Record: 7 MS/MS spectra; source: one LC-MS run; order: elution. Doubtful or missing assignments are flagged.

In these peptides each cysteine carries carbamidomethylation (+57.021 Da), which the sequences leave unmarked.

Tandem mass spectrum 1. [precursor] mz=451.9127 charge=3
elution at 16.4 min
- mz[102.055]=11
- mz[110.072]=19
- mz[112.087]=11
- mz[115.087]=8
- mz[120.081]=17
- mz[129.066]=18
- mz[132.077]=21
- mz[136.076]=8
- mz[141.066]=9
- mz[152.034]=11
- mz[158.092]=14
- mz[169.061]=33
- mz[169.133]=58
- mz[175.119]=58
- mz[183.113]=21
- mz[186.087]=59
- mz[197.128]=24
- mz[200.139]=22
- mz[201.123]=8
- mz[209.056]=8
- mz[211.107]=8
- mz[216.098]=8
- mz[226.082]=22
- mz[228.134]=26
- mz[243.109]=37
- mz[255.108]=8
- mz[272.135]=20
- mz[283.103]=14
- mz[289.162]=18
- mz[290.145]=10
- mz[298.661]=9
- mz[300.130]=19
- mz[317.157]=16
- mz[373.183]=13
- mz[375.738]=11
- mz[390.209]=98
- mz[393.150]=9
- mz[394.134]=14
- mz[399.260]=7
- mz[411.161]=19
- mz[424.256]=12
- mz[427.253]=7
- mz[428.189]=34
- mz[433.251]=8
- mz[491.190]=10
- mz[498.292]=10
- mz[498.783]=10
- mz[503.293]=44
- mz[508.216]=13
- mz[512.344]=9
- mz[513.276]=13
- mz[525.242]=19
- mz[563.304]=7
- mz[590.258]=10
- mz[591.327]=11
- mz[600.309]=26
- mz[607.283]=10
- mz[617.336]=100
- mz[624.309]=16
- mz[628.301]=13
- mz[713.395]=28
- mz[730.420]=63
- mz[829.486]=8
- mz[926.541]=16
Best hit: GQNQPVLNITNR
ID confidence: near certain
Assigned peaks:
* 112.09 = immonium R-NH3
* 158.09 = a2+
* 169.06 = b2-NH3+
* 169.13 = int PV-CO
* 175.12 = y1+
* 186.09 = b2+
* 197.13 = int PV
* 200.14 = int LN-CO
* 216.10 = int TN
* 228.13 = int LN
* 243.11 = int QN
* 272.14 = a3+
* 283.10 = b3-NH3+
* 289.16 = y2+
* 300.13 = b3+
* 373.18 = y3-NH3+
* 390.21 = y3+
* 411.16 = b4-NH3+
* 424.26 = int PVLN
* 428.19 = b4+
* 503.29 = y4+
* 508.22 = b5-NH3+
* 525.24 = b5+
* 600.31 = y5-NH3+
* 607.28 = b6-NH3+
* 617.34 = y5+
* 624.31 = b6+
* 713.40 = y6-NH3+
* 730.42 = y6+
* 829.49 = y7+
* 926.54 = y8+

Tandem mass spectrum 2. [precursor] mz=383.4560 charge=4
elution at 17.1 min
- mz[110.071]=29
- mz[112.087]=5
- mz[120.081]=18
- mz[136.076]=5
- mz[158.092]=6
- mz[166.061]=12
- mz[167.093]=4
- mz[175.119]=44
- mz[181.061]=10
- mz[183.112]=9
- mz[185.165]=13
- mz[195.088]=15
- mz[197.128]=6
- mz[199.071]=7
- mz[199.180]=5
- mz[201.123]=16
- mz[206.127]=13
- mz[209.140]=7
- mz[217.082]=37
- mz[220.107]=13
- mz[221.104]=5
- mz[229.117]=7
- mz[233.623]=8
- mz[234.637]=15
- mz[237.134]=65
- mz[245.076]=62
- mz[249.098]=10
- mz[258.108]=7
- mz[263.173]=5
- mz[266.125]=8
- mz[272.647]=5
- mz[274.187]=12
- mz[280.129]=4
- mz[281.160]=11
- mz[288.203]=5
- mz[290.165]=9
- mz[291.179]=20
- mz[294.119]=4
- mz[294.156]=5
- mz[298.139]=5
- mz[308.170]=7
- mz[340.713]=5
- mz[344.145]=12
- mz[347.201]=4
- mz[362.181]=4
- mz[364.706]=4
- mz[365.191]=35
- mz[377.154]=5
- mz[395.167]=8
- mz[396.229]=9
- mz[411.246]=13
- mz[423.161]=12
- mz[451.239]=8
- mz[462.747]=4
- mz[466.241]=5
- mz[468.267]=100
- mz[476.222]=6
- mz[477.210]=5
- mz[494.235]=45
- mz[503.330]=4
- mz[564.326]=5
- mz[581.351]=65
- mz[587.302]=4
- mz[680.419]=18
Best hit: VHQEIDEVIGHVR
ID confidence: near certain
Assigned peaks:
* 110.07 = immonium H
* 112.09 = immonium R-NH3
* 158.09 = y1-NH3+
* 167.09 = int GH-CO
* 175.12 = y1+
* 195.09 = int GH
* 201.12 = int ID-CO
* 206.13 = y3++
* 209.14 = a2+
* 217.08 = int DE-CO
* 229.12 = int ID
* 234.64 = y4++
* 237.13 = b2+
* 245.08 = int DE
* 258.11 = int QE
* 266.13 = int HQ
* 274.19 = y2+
* 291.18 = y5++
* 294.16 = int GHV
* 308.17 = int IGH
* 340.71 = y6++
* 344.15 = int DEV
* 365.19 = b3+
* 377.15 = int HQE-H2O
* 395.17 = int HQE
* 396.23 = y7-H2O++
* 411.25 = y3+
* 451.24 = y4-NH3+
* 462.75 = y8++
* 466.24 = a4+
* 468.27 = y4+
* 476.22 = b4-H2O+
* 477.21 = b4-NH3+
* 494.24 = b4+
* 564.33 = y5-NH3+
* 581.35 = y5+
* 680.42 = y6+

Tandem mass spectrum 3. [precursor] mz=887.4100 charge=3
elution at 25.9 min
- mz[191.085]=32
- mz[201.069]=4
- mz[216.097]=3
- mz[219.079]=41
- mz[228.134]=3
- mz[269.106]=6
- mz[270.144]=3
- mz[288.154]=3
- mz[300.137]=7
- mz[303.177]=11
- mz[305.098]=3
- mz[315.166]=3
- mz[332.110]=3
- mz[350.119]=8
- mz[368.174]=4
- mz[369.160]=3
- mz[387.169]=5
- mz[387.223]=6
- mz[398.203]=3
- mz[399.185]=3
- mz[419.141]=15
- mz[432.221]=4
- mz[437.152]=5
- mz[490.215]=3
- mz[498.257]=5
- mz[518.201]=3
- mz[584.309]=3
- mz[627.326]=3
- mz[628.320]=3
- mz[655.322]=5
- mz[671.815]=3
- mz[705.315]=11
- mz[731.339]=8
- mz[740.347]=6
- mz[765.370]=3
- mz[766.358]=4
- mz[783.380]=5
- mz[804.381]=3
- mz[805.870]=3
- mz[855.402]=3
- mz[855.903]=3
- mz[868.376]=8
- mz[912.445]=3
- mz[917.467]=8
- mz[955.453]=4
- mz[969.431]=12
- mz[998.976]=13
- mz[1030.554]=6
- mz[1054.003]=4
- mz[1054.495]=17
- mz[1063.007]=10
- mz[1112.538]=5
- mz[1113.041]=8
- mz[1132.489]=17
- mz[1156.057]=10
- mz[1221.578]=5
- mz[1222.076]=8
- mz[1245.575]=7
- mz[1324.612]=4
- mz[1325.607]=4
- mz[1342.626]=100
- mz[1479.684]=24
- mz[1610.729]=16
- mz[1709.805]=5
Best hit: SMMSVQSSLVMHPIYTYGSEEQR
ID confidence: near certain
Assigned peaks:
* 191.09 = a2+
* 201.07 = b2-H2O+
* 216.10 = int QS
* 219.08 = b2+
* 228.13 = int VQ
* 269.11 = int MH
* 270.14 = int SSL-H2O
* 288.15 = int SSL
* 303.18 = y2+
* 315.17 = int SVQ
* 332.11 = b3-H2O+
* 350.12 = b3+
* 368.17 = int VMH
* 387.22 = int SSLV
* 419.14 = b4-H2O+
* 432.22 = y3+
* 437.15 = b4+
* 671.82 = y11++
* 705.32 = y6+
* 731.34 = y12-H2O++
* 740.35 = y12++
* 805.87 = y13++
* 855.40 = y14++
* 855.90 = y14++ iso1
* 868.38 = y7+
* 955.45 = y16++
* 969.43 = y8+
* 998.98 = y17++
* 1054.00 = y18-H2O++
* 1054.50 = y18-NH3++
* 1063.01 = y18++
* 1112.54 = y19++
* 1113.04 = y19++ iso1
* 1132.49 = y9+
* 1156.06 = y20++
* 1221.58 = y21++
* 1222.08 = y21++ iso1
* 1245.58 = y10+
* 1324.61 = y11-H2O+
* 1325.61 = y11-NH3+
* 1342.63 = y11+
* 1479.68 = y12+
* 1610.73 = y13+
* 1709.81 = y14+

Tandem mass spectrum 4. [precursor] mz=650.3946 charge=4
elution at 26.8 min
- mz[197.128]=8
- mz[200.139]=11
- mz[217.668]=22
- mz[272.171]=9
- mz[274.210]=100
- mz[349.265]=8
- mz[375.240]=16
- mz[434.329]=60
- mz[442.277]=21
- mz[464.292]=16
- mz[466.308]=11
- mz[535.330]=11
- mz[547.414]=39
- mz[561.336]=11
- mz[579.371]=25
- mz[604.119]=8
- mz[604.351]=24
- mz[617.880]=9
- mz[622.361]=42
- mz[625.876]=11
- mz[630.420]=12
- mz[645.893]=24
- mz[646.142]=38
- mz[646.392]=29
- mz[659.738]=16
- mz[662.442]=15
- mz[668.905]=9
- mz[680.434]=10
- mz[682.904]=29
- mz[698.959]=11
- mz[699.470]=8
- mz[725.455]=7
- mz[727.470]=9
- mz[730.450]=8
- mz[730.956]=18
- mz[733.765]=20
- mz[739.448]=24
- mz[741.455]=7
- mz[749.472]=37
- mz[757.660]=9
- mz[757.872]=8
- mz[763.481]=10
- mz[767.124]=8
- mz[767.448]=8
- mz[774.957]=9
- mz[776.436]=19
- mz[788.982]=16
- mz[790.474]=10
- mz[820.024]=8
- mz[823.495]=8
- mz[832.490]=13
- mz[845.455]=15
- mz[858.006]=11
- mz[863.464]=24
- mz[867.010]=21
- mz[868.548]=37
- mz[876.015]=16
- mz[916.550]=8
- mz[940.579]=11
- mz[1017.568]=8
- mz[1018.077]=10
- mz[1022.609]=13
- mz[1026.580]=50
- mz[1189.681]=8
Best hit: no reliable match

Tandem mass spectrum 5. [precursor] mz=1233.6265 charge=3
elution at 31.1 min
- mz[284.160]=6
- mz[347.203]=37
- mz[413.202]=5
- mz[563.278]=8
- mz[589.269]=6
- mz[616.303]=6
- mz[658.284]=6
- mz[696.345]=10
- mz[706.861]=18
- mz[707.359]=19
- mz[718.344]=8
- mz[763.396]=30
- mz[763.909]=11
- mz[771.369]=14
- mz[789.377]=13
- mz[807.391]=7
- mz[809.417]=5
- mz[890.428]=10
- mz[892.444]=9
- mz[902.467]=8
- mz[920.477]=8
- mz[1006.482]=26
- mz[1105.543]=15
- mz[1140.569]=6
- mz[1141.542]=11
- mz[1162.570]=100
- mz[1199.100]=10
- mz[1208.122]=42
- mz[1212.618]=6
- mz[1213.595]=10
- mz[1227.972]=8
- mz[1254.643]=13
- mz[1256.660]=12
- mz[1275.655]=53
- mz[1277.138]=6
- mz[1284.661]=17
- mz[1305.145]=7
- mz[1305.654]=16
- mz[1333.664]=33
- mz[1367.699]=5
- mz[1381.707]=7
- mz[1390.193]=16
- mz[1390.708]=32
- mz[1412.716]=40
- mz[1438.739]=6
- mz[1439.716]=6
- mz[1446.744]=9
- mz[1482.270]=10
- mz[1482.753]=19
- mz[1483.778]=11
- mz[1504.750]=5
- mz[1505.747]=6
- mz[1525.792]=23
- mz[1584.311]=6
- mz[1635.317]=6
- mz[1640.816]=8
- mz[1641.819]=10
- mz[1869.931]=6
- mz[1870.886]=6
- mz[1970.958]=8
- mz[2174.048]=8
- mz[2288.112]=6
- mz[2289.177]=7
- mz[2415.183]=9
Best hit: LSTETGFALLGGHPSFLTTQDIHLGVNESLTDTAR
ID confidence: near certain
Assigned peaks:
* 284.16 = b3-H2O+
* 347.20 = y3+
* 413.20 = b4-H2O+
* 563.28 = y5+
* 706.86 = y13++
* 707.36 = y13++ iso1
* 718.34 = b7-H2O+
* 763.40 = y7+
* 789.38 = b8-H2O+
* 807.39 = b8+
* 892.44 = y8+
* 902.47 = b9-H2O+
* 920.48 = b9+
* 1006.48 = y9+
* 1105.54 = y10+
* 1162.57 = y11+
* 1199.10 = y22-H2O++
* 1208.12 = y22++
* 1212.62 = b23++
* 1227.97 = prec-NH3+++
* 1256.66 = a13+
* 1275.66 = y12+
* 1284.66 = b13+
* 1305.15 = y24++
* 1305.65 = y24++ iso1
* 1333.66 = y25++
* 1381.71 = b14+
* 1390.19 = y26++
* 1412.72 = y13+
* 1446.74 = y27++
* 1482.27 = y28++
* 1525.79 = y14+
* 1584.31 = y30++
* 1640.82 = y15+
* 1641.82 = y15+ iso1
* 1869.93 = y17+
* 1970.96 = y18+
* 2174.05 = b21+
* 2415.18 = y22+

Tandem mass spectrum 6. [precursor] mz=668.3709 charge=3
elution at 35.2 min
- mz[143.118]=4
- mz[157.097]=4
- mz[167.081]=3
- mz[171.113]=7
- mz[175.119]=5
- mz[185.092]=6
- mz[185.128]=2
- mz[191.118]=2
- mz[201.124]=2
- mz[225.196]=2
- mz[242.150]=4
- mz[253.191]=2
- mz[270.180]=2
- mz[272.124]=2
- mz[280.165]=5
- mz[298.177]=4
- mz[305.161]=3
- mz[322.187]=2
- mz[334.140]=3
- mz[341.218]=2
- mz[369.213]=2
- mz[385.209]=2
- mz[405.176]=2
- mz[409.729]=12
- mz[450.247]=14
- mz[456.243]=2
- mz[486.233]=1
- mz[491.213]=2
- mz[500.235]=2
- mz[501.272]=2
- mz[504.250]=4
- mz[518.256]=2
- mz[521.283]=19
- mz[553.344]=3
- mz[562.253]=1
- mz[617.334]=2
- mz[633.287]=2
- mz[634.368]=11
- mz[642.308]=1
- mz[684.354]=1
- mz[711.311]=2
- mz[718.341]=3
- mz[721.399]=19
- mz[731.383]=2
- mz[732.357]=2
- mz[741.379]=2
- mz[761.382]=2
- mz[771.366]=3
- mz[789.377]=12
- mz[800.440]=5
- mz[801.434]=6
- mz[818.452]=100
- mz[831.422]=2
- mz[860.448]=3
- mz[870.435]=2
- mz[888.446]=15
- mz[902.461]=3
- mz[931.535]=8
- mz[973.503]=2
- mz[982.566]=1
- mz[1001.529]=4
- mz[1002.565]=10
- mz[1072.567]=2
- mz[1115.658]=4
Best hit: VAAFDLDGVLALPSIAGAFR
ID confidence: near certain
Assigned peaks:
* 143.12 = a2+
* 157.10 = int GV
* 167.08 = int PS-H2O
* 171.11 = b2+
* 175.12 = y1+
* 185.09 = int PS
* 185.13 = int LA
* 201.12 = int SI
* 242.15 = b3+
* 270.18 = int GVL
* 272.12 = int DGV
* 280.17 = int LPS-H2O
* 298.18 = int LPS
* 305.16 = y2-NH3+
* 322.19 = y2+
* 334.14 = int AFD
* 341.22 = int GVLA
* 369.21 = int ALPS
* 385.21 = int LDGV
* 405.18 = int AAFD
* 409.73 = y8++
* 450.25 = y4+
* 486.23 = b5-H2O+
* 491.21 = int FDLD
* 504.25 = b5+
* 521.28 = y5+
* 617.33 = b6+
* 634.37 = y6+
* 721.40 = y7+
* 732.36 = b7+
* 761.38 = a8+
* 771.37 = b8-H2O+
* 789.38 = b8+
* 800.44 = y8-H2O+
* 818.45 = y8+
* 860.45 = a9+
* 870.44 = b9-H2O+
* 888.45 = b9+
* 931.54 = y9+
* 1001.53 = b10+
* 1002.57 = y10+
* 1072.57 = b11+
* 1115.66 = y11+

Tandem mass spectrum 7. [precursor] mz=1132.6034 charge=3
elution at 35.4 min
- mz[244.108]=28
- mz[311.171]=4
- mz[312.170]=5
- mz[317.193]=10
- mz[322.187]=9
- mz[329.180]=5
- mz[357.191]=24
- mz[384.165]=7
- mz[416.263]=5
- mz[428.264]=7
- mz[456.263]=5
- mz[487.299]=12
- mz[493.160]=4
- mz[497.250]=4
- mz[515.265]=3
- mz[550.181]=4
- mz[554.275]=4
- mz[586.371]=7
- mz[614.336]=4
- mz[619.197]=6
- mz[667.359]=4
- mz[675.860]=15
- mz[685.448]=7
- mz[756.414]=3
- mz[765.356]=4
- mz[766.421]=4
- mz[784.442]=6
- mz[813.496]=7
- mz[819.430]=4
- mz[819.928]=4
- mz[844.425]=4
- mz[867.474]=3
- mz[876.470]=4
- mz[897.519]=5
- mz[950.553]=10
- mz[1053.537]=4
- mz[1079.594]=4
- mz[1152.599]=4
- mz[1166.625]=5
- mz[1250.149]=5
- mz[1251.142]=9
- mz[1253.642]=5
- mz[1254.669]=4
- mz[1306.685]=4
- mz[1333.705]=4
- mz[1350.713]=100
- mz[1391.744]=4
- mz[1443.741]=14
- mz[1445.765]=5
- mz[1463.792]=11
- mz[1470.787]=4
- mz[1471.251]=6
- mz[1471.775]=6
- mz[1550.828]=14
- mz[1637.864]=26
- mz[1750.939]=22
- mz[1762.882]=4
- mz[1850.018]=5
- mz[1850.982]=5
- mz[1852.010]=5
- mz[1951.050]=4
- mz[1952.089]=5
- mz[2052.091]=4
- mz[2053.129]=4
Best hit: WGIVSAGLIANDFTTVLSSLPSSEHQVVAVAAR
ID confidence: near certain
Assigned peaks:
* 244.11 = b2+
* 317.19 = y3+
* 329.18 = int SAGL
* 357.19 = b3+
* 416.26 = y4+
* 428.26 = a4+
* 456.26 = b4+
* 487.30 = y5+
* 586.37 = y6+
* 614.34 = b6+
* 667.36 = y13-NH3++
* 675.86 = y13++
* 685.45 = y7+
* 766.42 = b8-H2O+
* 784.44 = b8+
* 813.50 = y8+
* 819.43 = y16++
* 819.93 = y16++ iso1
* 867.47 = y17-NH3++
* 897.52 = b9+
* 950.55 = y9+
* 1079.59 = y10+
* 1166.63 = y11+
* 1250.15 = y24++
* 1253.64 = y12+
* 1306.69 = y25++
* 1333.71 = y13-NH3+
* 1350.71 = y13+
* 1391.74 = y27++
* 1445.77 = b14+
* 1463.79 = y14+
* 1470.79 = y29++
* 1550.83 = y15+
* 1637.86 = y16+
* 1750.94 = y17+
* 1850.02 = y18+
* 1951.05 = y19+
* 2052.09 = y20+

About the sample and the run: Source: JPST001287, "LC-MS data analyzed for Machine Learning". The sample was prepared from Mus musculus. Protease for the digest: trypsin. Source instrument: Q Exactive.